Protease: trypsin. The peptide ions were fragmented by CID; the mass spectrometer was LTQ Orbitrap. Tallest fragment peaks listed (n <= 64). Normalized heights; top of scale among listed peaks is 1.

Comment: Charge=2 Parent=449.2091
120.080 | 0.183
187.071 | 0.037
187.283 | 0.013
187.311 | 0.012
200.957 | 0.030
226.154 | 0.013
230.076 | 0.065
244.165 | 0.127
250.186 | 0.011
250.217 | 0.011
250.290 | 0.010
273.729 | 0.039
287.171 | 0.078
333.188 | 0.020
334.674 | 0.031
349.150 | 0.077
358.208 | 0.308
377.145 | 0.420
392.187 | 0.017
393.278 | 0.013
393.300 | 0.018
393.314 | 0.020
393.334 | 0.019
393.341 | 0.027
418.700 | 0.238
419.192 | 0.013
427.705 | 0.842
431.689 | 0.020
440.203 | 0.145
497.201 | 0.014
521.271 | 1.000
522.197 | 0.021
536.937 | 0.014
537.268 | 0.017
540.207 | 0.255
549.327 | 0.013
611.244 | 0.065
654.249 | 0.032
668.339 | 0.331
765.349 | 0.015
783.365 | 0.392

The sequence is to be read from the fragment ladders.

Converting the precursor at m/z 449.2091 (2+) to neutral mass gives 896.404 Da.

y ions, from the C-terminus, starting at water plus a proton (19.018):
y2 244.165: +225.147 = a mass that would fit K + P
y3 358.208: +114.043 = N
y4 521.271: +163.063 = Y
y5 668.339: +147.068 = F
y6 783.365: +115.026 = D
From: last y ion; to: whole peptide (MH+); difference: 114.05 = a mass that would fit N, or G + G

b ions: N-terminus first, starting mass one proton (1.007):
b2 230.076: +229.069 = a mass that would fit D + N
b3 377.145: +147.069 = F
b4 540.207: +163.062 = Y
b5 654.249: +114.042 = N
The last b ion falls 225.15 short of MH+ minus water, which corresponds to a mass that would fit K + P

That gives {114.05}DFYN{225.147}; these steps do not settle the rest.

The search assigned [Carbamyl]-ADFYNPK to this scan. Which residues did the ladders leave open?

[Carbamyl]-A weighs 114.043, for the gap of 114.05.
PK weighs 225.148, for the gap of 225.147.
Whole peptide: calculated 896.403 Da, measured 896.404.

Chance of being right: 0.90
Peak labels: 521.271 is y4, 377.145 is b3, 783.365 is y6, 668.339 is y5, 358.208 is y3, 540.207 is b4, 120.080 is imm(F), 440.203 is p-H2O++, 244.165 is y2, 349.150 is a3, 230.076 is b2, 654.249 is b5, 334.674 is y5++, 522.197 is b4-H2O, 392.187 is y6++, 765.349 is y6-H2O, 226.154 is y2-H2O